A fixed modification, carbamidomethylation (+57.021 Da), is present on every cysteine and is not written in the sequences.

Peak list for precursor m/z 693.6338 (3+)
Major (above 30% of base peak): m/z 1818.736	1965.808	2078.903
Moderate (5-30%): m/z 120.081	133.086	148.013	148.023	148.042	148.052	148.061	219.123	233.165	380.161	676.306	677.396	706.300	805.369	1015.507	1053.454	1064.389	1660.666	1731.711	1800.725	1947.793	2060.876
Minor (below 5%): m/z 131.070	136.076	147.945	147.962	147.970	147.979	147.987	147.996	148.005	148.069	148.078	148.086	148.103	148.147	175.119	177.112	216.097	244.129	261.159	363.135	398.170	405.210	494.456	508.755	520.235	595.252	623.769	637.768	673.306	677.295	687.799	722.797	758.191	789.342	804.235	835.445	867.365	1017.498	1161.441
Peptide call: LFSASEFEDPLVGEDTER plus a calcium ion in place of two protons (+37.947 Da), site not determined (confidence 0.90)
Source protein: Squalene synthase (FDFT1, P37268)
Protein's organism: Homo sapiens
Ion assignments: 120.08 immonium F; 175.12 y1; 233.17 a2; 261.16 b2; 405.21 y3; 520.24 y4; 706.30 y6; 722.80 y12^2+; 805.37 y7; 1015.51 y9; 1064.39 b9; 1161.44 b10; 1660.67 y14; 1731.71 y15; 1800.73 y16-H2O; 1818.74 y16; 1947.79 y17-H2O; 1965.81 y17

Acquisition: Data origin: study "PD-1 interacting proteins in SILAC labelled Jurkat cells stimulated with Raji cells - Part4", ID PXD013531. Organism(s): Homo sapiens. Sample details: strain: Jurkat T cells with heavy-labelled Raji B cells; material: PD-1-OST affinity-purified complexes from cell lysate; extract: Strep-Tactin affinity purification. Digestion protease: trypsin. Mass spectrometer used: Orbitrap Fusion Lumos. Fragment peaks have been charge-reduced to 1+ wherever their charge could be determined.